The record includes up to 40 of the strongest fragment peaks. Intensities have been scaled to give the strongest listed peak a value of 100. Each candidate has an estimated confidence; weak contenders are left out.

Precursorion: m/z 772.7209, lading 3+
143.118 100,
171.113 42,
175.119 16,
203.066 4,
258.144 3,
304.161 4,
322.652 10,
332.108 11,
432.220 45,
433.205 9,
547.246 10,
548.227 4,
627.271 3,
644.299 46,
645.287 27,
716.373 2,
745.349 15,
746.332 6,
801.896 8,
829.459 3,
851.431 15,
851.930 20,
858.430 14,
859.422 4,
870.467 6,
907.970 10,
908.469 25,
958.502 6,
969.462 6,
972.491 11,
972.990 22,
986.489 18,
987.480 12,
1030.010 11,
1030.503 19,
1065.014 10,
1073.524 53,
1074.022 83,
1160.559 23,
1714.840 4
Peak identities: y(1) = 175.119, y(2) = 304.161, y(3) = 432.220, y(4) = 547.246, y(5) = 644.299, y(5)++ = 322.652, y(6) = 745.349, y(7) = 858.430, y(8) = 986.489, y(13)++ = 801.896, y(14)++ = 851.431, y(15)++ = 907.970, y(16)++ = 972.491, y(17)++ = 1030.010, y(18)++ = 1073.524, b(2) = 171.113, b(3) = 258.144, b(8) = 870.467, y(5)-NH3 = 627.271, y(8)-NH3 = 969.462, y(18)-NH3++ = 1065.014, a(2) = 143.118, internal SN(+0.98) = 203.066, internal SN(+0.98)E = 332.108, y(14)++ isotope = 851.930, y(16)++ isotope = 972.990, y(18)++ isotope = 1074.022
Proposed sequence: AVSN(+0.98)EIVRFPTDQLTPDQER
Est. probability: 95%
Mods: deamidation on N4
Mass error: +0.7 ppm
Backbone bonds with an ion: 15 of 19
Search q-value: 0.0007
Source protein: Myeloperoxidase (MPO, P05164)
Protein's organism: Homo sapiens
Order not fixed by the main ion series: A1-V2, F9-D12

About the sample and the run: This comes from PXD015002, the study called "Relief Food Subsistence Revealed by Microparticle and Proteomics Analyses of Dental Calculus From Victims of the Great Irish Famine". Sample: Homo sapiens. Proteomic and microparticle analysis of archaeological dental calculus from famine victims buried at a nineteenth-century workhouse, aimed at reconstructing diet variability. Dietary proteins (e.g. milk, egg) were identified in calculus from individual skeletons, with extraction and injection blanks run to monitor contamination. Peptides were produced with trypsin as the protease. Mass spectrometer used: Q Exactive.